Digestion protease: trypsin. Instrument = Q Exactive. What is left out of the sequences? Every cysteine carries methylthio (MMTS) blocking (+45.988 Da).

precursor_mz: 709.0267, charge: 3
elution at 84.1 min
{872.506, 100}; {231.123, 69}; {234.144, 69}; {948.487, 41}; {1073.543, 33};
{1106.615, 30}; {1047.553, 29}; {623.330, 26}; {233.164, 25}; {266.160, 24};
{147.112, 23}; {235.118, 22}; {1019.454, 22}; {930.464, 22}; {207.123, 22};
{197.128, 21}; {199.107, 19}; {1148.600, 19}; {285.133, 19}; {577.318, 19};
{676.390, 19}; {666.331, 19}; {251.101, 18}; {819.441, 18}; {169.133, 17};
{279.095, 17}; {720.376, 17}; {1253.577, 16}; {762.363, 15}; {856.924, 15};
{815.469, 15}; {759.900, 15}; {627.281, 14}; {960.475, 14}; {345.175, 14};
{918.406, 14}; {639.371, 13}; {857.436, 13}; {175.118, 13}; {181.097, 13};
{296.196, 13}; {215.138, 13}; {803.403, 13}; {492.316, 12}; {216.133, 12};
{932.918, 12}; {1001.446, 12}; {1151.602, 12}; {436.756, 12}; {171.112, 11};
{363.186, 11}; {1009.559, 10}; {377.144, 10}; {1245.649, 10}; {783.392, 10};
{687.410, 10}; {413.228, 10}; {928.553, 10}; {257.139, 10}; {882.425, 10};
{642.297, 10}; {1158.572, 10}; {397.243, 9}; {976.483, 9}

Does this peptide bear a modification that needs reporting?
No, none to report.

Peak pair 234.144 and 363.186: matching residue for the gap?
Peak-to-peak difference 129.042; matches glutamate (E), residue mass 129.043.

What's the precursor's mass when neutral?
2124.058 Da, calculated as (m/z − 1.00728) × 3.

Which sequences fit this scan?
1. KHFNDFETPHPVVTIESK [99%]

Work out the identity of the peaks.
147.112 is y(1)+, 216.133 is y(2)-H2O+, 234.144 is y(2)+, 266.160 is b(2)+, 296.196 is internal PVV, 345.175 is y(3)-H2O+, 363.186 is y(3)+, 377.144 is internal FND, 397.243 is internal PVVT, 413.228 is b(3)+, 436.756 is y(8)++, 577.318 is y(5)+, 627.281 is b(10)++, 639.371 is internal PVVTIE, 642.297 is b(5)+, 666.331 is y(17)+++, 676.390 is y(6)+, 856.924 is y(15)++, 872.506 is y(8)+, 918.406 is b(7)+, 930.464 is y(16)++, 1001.446 is b(8)-H2O+, 1009.559 is y(9)+, 1019.454 is b(8)+, 1106.615 is y(10)+